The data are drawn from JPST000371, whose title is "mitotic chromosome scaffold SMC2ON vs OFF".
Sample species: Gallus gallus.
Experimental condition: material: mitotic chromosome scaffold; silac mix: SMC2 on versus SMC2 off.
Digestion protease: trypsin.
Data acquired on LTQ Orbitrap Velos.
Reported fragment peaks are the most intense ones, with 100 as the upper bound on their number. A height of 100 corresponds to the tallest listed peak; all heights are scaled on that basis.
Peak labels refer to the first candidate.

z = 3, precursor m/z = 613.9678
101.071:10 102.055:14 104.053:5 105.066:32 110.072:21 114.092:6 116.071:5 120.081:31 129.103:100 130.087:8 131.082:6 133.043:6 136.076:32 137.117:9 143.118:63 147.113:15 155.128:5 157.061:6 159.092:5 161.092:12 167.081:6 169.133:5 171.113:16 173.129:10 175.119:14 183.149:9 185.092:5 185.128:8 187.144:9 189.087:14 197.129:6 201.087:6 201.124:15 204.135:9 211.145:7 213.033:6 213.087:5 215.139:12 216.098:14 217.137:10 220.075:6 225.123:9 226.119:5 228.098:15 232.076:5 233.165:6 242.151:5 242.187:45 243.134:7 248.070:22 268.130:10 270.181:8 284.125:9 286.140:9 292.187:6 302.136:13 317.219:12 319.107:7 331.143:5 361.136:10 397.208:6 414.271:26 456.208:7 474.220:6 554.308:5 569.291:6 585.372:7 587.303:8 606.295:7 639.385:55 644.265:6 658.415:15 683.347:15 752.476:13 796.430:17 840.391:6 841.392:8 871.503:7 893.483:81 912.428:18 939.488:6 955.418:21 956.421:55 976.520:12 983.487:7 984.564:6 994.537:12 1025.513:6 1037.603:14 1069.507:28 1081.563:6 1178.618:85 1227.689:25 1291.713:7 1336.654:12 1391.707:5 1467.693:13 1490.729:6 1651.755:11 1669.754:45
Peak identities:
102.055: Imm-E
110.072: Imm-H
133.043: Imm-C(cam)
175.119: y1
220.075: a2
248.070: b2
268.130: int PST-H2O
284.125: int AET-H2O
286.140: int PST
302.136: int AET
319.107: b3
554.308: y4
644.265: b6-H2O
683.347: y5
796.430: y6
893.483: y7
976.520: y8-H2O
994.537: y8
1081.563: y9
1178.618: y10
1291.713: y11
Top hit: SC(+57.02)AETLPSTPIEELHR - 99%
PTMs: carbamidomethylation on C2 | Chemical formula: C77H126N22O28S | Calculated mass: 1838.8833 Da | Precursor error: -0.9 ppm | Cleavages seen: 11 of 15 | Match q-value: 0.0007 | Protein's organism: Gallus gallus | Residues whose order the peaks leave open: S1-C2, E4-T5, E13-H15